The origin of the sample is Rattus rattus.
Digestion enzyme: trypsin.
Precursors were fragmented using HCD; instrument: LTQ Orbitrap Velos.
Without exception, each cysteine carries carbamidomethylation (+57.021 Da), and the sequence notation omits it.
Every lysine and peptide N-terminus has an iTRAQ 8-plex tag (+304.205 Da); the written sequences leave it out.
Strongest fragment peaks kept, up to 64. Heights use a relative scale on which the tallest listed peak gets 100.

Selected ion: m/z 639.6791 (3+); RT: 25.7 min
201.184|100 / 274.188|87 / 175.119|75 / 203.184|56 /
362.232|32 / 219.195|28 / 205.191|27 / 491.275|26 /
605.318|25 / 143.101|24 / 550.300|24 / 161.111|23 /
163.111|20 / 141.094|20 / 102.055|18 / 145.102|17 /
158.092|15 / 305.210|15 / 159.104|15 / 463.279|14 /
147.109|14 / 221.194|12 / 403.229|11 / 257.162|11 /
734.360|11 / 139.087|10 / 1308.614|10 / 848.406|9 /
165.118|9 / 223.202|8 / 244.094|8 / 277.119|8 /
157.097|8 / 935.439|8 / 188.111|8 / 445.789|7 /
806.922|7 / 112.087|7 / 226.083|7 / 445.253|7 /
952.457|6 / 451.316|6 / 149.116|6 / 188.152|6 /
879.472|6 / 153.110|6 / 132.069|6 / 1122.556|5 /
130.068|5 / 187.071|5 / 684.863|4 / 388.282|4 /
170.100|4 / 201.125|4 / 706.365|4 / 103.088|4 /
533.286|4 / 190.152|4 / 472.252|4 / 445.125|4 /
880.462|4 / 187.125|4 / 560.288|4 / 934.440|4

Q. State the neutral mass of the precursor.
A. Result 1916.015 Da; calc: (m/z − 1.00728) × 3.

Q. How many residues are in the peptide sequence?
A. 11 residues.

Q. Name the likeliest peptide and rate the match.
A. {"GENENSKFEVR": "99%"}

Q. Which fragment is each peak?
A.
274.188  y2
175.119  y1
362.232  b1
491.275  b2
605.318  b3
550.300  y4
102.055  immonium E
158.092  y1-NH3
305.210  whole tag
463.279  a2
403.229  y3
257.162  y2-NH3
734.360  b4
848.406  b5
935.439  b6
112.087  immonium R-NH3
706.365  a4

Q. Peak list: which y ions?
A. y1, y2, y3 and y4.

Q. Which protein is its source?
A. Secretogranin-1 (Chgb, O35314, Rattus norvegicus), residues 74 to 84.

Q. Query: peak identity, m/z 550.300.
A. You are looking at y4 at m/z 550.300, which corresponds to the last 4 residues (FEVR), charge 1+.

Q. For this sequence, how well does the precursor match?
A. -3.0 ppm, based on a calculated m/z of 639.6810.